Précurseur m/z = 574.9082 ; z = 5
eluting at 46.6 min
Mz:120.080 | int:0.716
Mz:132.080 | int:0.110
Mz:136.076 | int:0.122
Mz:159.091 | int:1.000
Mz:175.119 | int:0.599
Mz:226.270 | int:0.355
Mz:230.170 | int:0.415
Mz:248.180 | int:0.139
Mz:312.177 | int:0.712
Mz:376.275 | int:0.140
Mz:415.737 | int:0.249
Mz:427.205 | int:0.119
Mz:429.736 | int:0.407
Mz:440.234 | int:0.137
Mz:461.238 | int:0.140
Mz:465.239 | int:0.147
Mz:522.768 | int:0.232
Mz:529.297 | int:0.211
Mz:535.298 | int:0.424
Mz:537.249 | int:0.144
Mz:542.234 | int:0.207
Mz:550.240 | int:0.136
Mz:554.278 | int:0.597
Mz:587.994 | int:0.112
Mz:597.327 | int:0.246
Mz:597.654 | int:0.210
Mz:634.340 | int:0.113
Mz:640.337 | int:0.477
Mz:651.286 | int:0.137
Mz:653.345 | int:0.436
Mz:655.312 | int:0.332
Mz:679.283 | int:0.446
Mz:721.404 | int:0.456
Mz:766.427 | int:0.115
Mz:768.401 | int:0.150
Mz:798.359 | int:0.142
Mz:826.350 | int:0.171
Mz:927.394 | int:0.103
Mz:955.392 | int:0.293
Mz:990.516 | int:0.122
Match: (tmt)-YIGTGHADTTK(tmt)WEWLVNQHR
Confidence: 0.99
Lower-ranked matches: nothing close
Modifications: a TMT 6/10/11-plex tag on the N-terminus and a TMT 6/10/11-plex tag on K11
Chemical formula: C125[13C]8H198N34[15N]2O35
Calculated mass: 2869.5029 Da
Explained intensity: 57%
Cleavages seen: 12 of 19
Organism: Homo sapiens
Residues whose order the peaks leave open: Y1-G5, A7-D8, T9-K11
Annotated peaks:
- y1, 175.119
- y2, 312.177
- y3, 440.234
- y4, 554.278
- y5, 653.345
- y6, 766.427
- b5, 721.404
- b6++, 429.736
- b8++, 522.768
- b11+++, 535.298
- b12+++, 597.327
- b13+++, 640.337
- y4-NH3, 537.249
- imm Y, 136.076
- imm W, 159.091
- tag ion, 230.170

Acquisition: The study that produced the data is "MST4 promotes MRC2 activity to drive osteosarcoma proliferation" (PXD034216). The sample was obtained from Homo sapiens. Experimental condition: strain: SaOS-2; material: osteosarcoma cells; tmt mix: MST4 overexpression and empty vector control, three replicates each. Enzymatic digestion was performed using trypsin. Instrument = Orbitrap Fusion; fragmentation = HCD.